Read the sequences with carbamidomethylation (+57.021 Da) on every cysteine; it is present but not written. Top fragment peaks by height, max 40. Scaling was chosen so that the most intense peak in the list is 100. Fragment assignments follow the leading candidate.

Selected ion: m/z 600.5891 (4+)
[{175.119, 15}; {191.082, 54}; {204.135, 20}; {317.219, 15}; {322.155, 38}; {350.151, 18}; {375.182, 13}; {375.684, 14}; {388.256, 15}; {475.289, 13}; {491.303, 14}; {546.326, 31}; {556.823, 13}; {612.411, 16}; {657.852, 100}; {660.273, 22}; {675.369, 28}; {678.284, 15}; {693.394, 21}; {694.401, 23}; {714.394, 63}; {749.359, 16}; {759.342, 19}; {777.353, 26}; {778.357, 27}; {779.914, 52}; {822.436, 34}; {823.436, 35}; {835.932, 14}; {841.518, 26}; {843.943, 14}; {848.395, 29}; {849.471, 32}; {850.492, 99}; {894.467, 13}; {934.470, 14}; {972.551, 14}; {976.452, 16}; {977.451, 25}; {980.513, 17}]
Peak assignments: y1 = 175.119, y8²⁺ = 491.303, y9²⁺ = 556.823, y11²⁺ = 657.852, y12²⁺ = 714.394, y13²⁺ = 779.914, y14²⁺ = 843.943, y15²⁺ = 894.467, y17²⁺ = 980.513, b6 = 612.411, b8 = 841.518, b9 = 972.551
Best hit: KVVITATQMLDSMIKNPRPTR - 90%
Chemical formula: C103H183N31O30S2 | Precursor error: +3.5 ppm | Share of listed intensity explained: 33% | Backbone bonds with an ion: 9 of 20 | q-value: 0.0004 | Neutral mass: 2398.327 Da | Residues whose order the peaks leave open: K1-I4, T5-A6, D11-S12, I14-T20
Probably co-isolated: EGGRDYVAQFEASALGK [z=3] - y2 = 204.135, y3 = 317.219, y4 = 388.256, y5 = 475.289, y6 = 546.326, y7 = 675.369, b6 = 678.284, b7 = 777.353, y8 = 822.436, b8 = 848.395, b9 = 976.452

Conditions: Enzyme used for proteolysis: trypsin. Instrument: Q Exactive HF (fragmentation by HCD).